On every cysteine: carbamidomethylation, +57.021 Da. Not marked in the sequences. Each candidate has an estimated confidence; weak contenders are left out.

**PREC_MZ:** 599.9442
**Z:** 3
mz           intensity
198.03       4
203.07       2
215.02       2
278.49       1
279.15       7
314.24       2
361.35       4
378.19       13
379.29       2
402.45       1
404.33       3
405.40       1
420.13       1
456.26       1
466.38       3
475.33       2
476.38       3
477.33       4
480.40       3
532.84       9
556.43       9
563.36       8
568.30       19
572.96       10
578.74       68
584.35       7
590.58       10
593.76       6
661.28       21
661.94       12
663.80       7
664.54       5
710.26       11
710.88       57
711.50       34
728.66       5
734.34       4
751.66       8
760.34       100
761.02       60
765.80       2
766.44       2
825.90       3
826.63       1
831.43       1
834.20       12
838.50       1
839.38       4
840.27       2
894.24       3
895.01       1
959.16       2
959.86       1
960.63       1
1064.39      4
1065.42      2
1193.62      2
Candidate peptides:
1. M[Oxidation]MVVKEPQEM[Oxidation]SDSVR (confidence 80%)
2. MM[Oxidation]VVKEPQEM[Oxidation]SDSVR (confidence 20%)
The doubt is over which residue is modified.
Labelled peaks, assuming the first: 279.15 (b2), 361.35 (y3), 378.19 (b3), 379.29 (b3 M+1), 475.33 (y8-18(2+)), 476.38 (y4), 477.33 (b4), 480.40 (b8(2+)), 532.84 (y9(2+)), 563.36 (y5), 661.28 (y11(2+)), 710.26 (y6 or b12-18(2+)), 710.88 (y12(2+)), 734.34 (b6), 760.34 (y13(2+)), 825.90 (y14(2+)), 831.43 (b7), 839.38 (y7), 840.27 (y7 M+1), 1064.39 (y9), 1065.42 (y9 M+1), 1193.62 (y10)

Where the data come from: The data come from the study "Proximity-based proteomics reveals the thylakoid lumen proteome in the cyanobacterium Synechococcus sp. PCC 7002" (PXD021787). Species listed for the study: Synechococcus sp. and Picosynechococcus sp. PCC 7002. Recorded for this sample: strain: PCC 7002; material: cells; medium: A+ medium, 37 °C, continuous light; treatment: biotin-phenol 2.5 mM 30 min then H2O2 10 mM 1 min (APEX2 labelling); extract: streptavidin enrichment of biotinylated proteins, on-bead trypsin digest. Proteins were subjected to digestion with trypsin. Analysis was carried out on Q Exactive HF-X. Fragment m/z values are accurate only to about 0.5.